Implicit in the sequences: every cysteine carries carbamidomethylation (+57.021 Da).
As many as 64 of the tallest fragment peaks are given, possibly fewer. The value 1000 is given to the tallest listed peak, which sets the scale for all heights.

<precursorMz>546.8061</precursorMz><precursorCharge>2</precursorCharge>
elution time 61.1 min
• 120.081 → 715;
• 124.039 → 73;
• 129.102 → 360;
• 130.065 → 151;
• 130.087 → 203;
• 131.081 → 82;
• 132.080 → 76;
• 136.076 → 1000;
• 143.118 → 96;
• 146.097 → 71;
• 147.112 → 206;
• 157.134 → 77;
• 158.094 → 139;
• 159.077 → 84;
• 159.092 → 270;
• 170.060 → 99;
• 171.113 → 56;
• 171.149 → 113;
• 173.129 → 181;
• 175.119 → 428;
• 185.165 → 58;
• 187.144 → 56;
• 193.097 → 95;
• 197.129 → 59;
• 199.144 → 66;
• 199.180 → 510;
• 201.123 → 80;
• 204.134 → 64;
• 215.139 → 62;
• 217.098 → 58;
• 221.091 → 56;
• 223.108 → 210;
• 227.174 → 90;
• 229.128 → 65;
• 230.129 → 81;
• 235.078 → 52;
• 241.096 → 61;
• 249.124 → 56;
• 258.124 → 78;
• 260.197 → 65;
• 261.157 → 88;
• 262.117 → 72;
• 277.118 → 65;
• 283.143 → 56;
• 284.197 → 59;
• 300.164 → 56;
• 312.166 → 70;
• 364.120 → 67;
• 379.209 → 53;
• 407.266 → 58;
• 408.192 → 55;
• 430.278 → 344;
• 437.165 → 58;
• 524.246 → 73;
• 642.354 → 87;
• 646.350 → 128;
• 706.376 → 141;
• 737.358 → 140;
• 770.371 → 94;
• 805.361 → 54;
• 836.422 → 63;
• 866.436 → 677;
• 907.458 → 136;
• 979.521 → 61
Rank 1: IIGYTDLAAR, probability 99%
PTMs: none
Intensity explained: 39%
Bonds covered: 6 of 9
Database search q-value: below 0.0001
Precursor neutral mass: 1091.598 Da
Fragment annotation:
175.12 y1 +R
430.28 y4 +LAA
646.35 y6 +TD
866.44 y8 +GY
979.52 y9 +I
227.17 b2 +II
284.20 b3 +G
158.09 y1-NH3
229.13 y2-NH3
300.16 y3-NH3
199.18 a2
437.17 int. GYTD
136.08 immonium Y

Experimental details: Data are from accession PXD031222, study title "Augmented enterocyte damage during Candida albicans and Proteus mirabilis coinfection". Species listed for the study: Candida albicans and Proteus mirabilis HI4320. Sample conditions: strain: HI4320; medium: KBM cell culture medium; treatment: none (unconditioned medium); time: 5 h. Digestion: trypsin. Analysis was carried out on Q Exactive HF.